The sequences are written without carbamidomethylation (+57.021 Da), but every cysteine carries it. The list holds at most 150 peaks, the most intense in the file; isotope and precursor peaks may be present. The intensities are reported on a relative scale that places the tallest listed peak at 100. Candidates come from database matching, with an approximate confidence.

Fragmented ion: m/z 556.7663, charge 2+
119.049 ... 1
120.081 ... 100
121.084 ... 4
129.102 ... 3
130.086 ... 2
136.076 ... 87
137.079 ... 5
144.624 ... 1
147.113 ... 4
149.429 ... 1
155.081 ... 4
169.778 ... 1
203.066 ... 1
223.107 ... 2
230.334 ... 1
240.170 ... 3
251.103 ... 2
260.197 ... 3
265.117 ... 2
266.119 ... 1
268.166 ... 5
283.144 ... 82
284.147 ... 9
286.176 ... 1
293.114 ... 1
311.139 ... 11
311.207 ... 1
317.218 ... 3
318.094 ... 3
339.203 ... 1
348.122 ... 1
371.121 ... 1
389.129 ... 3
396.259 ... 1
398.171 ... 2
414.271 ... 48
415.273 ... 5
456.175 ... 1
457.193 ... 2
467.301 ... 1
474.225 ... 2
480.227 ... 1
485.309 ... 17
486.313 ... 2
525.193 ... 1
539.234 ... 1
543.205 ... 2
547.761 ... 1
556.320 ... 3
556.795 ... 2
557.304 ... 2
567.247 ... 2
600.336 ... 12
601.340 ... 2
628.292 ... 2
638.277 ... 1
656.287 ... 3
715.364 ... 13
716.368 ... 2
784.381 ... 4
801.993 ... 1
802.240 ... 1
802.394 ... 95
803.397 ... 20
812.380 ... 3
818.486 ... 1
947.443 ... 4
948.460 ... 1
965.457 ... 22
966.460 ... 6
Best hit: FYSDDAPGIK (99%)
Calculated monoisotopic mass: 1111.5186 Da; Matched intensity: 93%; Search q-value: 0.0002; Taxon: Ramazzottius varieornatus; Precursor neutral mass: 1111.518 Da
Peak assignments: imm. F (120.08); imm. F 13C (121.08); y1-H2O (129.10); y1-NH3 (130.09); imm. Y (136.08); imm. Y 13C (137.08); y1 (147.11); int PG (155.08); int SD (203.07); int YS-CO (223.11); int YS (251.10); y2 (260.20); int PGI (268.17); a2 (283.14); a2 13C (284.15); b2 (311.14); y3 (317.22); int SDD (318.09); int APGI (339.20); int SDDA (389.13); y4-H2O (396.26); b3 (398.17); y4 (414.27); y4 13C (415.27); y9-H2O²⁺ (474.23); y5 (485.31); y5 13C (486.31); prec-H2O²⁺ (547.76); y6 (600.34); y6 13C (601.34); y7 (715.36); y7 13C (716.37); y8-H2O (784.38); y8 (802.39); y8 13C (803.40); y9-H2O (947.44); y9 (965.46); y9 13C (966.46)

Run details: The study's record names Ramazzottius varieornatus and Hypsibius exemplaris. The sample: material: storage cells; treatment: starved 48 h. Proteolysis was carried out with trypsin. Fragmentation: HCD; instrument: Orbitrap Exploris 480.